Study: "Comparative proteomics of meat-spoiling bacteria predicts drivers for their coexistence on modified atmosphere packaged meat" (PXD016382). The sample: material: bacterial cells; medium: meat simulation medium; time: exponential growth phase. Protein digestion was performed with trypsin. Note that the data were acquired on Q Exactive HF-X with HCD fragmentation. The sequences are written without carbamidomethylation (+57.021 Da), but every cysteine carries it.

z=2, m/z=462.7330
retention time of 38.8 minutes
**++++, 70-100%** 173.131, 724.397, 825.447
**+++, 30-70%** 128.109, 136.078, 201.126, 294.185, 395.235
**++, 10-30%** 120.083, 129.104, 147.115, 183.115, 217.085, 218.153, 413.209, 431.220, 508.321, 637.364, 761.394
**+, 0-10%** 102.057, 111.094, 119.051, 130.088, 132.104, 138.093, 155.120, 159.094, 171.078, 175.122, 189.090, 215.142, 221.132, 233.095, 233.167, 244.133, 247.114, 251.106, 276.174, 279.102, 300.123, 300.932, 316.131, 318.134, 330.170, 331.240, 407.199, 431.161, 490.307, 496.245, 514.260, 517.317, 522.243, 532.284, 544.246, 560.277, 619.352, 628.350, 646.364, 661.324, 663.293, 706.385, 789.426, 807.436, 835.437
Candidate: YDEWIAK - near certain
Monoisotopic mass: 923.4389 Da
Share of listed intensity explained: 27%
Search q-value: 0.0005
From protein: Valine--tRNA ligase (valS, A0AAW8RCY7)
Residues: 21-27
Residues the ladder does not order: none
Peak assignments:
136.08	Imm-Y
201.13	y2-NH3
147.12	y1
129.10	y1-H2O
761.39	y6
218.15	y2
130.09	y1-NH3
159.09	Imm-W
431.16	DEW internal
646.36	y5
279.10	b2
251.11	a2
331.24	y3
517.32	y4
628.35	y5-H2O
544.25	DEWI internal
102.06	Imm-E
Apparently also in the isolation window: VTSELTFK (2+), giving y2 294.19, y3 395.24, y4 508.32, y5 637.36, y6 724.40, y7 825.45